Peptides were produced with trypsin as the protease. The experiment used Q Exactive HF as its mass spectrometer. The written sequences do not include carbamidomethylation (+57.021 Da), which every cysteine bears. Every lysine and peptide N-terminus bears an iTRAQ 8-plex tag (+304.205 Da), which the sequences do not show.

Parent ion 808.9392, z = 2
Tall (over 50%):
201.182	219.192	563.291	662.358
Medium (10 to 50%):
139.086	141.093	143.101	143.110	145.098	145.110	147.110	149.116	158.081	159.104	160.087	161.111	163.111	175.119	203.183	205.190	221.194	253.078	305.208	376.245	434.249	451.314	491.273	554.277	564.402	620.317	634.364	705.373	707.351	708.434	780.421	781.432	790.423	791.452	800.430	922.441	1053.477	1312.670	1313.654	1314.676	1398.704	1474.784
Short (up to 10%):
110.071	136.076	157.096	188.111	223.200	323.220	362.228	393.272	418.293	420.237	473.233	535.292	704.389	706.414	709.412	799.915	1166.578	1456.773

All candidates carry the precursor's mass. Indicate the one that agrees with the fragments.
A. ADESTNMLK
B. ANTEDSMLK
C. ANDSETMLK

Choice A, ADESTNMLK. Matching the b and y ions to the spectrum gives 9 for A, 6 for B and 6 for C.

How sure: very strong
Matched peaks: 305.208 whole tag, 376.245 b1, 451.314 y1, 491.273 b2, 564.402 y2, 620.317 b3, 707.351 b4, 800.430 parent-NH3(2+), 922.441 b6, 1053.477 b7, 1166.578 b8